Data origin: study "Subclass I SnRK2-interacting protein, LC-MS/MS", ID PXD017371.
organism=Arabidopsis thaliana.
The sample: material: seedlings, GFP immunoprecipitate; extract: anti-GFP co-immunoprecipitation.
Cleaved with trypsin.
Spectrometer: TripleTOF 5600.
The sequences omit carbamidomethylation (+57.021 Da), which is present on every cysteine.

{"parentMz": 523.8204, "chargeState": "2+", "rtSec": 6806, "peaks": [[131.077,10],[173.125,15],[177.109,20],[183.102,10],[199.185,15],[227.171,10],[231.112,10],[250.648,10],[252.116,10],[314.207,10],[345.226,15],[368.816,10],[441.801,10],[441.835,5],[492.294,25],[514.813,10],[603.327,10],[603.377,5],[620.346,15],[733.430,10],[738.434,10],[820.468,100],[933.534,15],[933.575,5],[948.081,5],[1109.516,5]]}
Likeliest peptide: LLSLQFLGR (99%)
Modifications: none
Calculated monoisotopic mass: 1045.6284 Da
Matched intensity: 59%
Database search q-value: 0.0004
Assigned peaks: 227.171 [b2], 314.207 [b3], 345.226 [y3], 492.294 [y4], 514.813 [p-H2O(2+)], 603.327 [y5-NH3], 620.346 [y5], 733.430 [y6], 820.468 [y7], 933.534 [y8]